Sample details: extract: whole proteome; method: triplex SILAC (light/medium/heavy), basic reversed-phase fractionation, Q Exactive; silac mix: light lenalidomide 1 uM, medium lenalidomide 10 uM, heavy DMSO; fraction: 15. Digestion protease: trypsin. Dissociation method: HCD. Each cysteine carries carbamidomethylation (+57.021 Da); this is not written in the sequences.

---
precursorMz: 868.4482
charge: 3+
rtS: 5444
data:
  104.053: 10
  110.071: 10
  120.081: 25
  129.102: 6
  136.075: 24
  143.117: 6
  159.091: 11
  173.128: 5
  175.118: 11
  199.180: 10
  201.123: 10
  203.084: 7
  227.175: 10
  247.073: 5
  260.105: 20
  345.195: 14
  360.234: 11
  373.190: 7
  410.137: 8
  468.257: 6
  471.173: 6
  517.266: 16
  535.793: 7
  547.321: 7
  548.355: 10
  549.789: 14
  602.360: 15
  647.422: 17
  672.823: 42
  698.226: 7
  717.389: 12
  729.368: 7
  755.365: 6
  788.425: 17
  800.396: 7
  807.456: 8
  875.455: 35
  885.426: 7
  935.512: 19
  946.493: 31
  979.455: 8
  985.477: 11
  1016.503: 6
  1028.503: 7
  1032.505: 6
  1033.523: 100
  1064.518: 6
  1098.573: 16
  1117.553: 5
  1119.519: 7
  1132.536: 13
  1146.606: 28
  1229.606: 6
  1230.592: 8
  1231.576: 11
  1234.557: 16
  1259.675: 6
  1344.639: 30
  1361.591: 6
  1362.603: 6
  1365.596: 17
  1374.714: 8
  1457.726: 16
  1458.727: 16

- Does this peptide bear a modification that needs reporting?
  No, there is none to report.

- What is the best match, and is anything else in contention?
  LLLHAVCQYMDLISASADLEGKR
Assignment confidence: 0.99

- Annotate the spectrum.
  1033.52 -> y10, 672.82 -> b11++, 875.46 -> y8, 946.49 -> y9, 1344.64 -> b11, 1146.61 -> y11, 136.08 -> Imm-Y, 260.11 -> VC internal, 935.51 -> b8, 647.42 -> b6, 788.43 -> y7, 1458.73 -> b12 M+1, 1457.73 -> b12, 1098.57 -> b9, 517.27 -> y10++, 602.36 -> y5, 549.79 -> b9++, 1132.54 -> y20++, 717.39 -> y6, 175.12 -> y1, 360.23 -> y3, 110.07 -> Imm-H, 201.12 -> IS internal, 199.18 -> a2, 227.18 -> b2, 104.05 -> Imm-M, 548.36 -> b5, 807.46 -> b7, 1374.71 -> y13, 410.14 -> YMD internal, 1028.50 -> y18++, 729.37 -> b12++, 755.37 -> y20+++, 1016.50 -> y10-NH3, 468.26 -> b8++, 1229.61 -> b10, 247.07 -> MD internal, 173.13 -> IS-CO internal